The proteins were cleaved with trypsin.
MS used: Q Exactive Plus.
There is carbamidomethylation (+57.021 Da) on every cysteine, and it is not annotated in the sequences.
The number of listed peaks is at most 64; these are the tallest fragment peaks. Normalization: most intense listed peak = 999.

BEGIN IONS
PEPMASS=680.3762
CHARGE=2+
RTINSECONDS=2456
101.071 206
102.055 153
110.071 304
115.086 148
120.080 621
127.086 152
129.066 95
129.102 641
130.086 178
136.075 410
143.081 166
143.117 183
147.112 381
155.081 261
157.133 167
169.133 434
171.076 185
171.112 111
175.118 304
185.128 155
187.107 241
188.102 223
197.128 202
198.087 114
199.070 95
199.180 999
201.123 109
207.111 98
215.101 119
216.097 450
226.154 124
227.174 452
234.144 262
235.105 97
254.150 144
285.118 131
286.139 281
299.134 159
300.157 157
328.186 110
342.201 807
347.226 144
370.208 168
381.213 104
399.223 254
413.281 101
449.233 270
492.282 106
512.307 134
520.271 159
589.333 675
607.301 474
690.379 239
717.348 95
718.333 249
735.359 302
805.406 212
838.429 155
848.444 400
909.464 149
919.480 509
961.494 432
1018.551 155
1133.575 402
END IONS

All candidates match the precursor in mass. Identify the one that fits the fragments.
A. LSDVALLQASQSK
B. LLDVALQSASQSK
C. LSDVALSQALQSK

Option B. Count of matched b and y ions: 6 for A, 13 for B and 4 for C.

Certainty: 0.99
Ion assignments: immonium Q at 101.07 | y1-H2O at 129.10 | y1-NH3 at 130.09 | y1 at 147.11 | a2 at 199.18 | b2 at 227.17 | y2 at 234.14 | int. DVA at 286.14 | int. LDV at 328.19 | b3 at 342.20 | int. LDVA at 399.22 | y4 at 449.23 | b5 at 512.31 | y5 at 520.27 | y6 at 607.30 | y7-H2O at 717.35 | y7-NH3 at 718.33 | y7 at 735.36 | y8 at 848.44 | y9 at 919.48 | y10 at 1018.55 | y11 at 1133.58
Likely co-fragmented peptide: SGGPVGVDTPPFTK (2+, m/z 679.85): b4 at 299.13 | y4 at 492.28 | y5 at 589.33 | y6 at 690.38 | y7 at 805.41 | y9 at 961.49